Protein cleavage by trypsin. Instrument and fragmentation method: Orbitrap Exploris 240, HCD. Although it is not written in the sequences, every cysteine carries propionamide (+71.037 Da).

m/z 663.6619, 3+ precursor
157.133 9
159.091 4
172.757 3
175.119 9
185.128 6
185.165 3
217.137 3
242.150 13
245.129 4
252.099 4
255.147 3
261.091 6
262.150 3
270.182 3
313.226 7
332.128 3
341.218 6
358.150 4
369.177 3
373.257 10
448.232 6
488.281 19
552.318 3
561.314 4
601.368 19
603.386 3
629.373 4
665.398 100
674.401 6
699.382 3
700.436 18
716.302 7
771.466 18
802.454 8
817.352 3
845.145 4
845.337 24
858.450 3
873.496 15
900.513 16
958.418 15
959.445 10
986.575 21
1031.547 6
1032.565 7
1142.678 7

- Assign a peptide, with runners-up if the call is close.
  GHYTEGAELMEAVLDVVR
Confidence: 99%

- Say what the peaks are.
  175.119 y1
332.128 int(MEA)
358.150 b3
373.257 y3
488.281 y4
601.368 y5
700.436 y6
716.302 b7
771.466 y7
845.337 b8
900.513 y8
958.418 b9
1031.547 y9
Likely also present: ALGVLAQLIWSR, charge 2, m/z 663.90; its peaks: b2 185.128, b3 242.150, y2 262.150, b4 341.218, y3 448.232, y4 561.314, y5 674.401, y6 802.454, y7 873.496, y8 986.575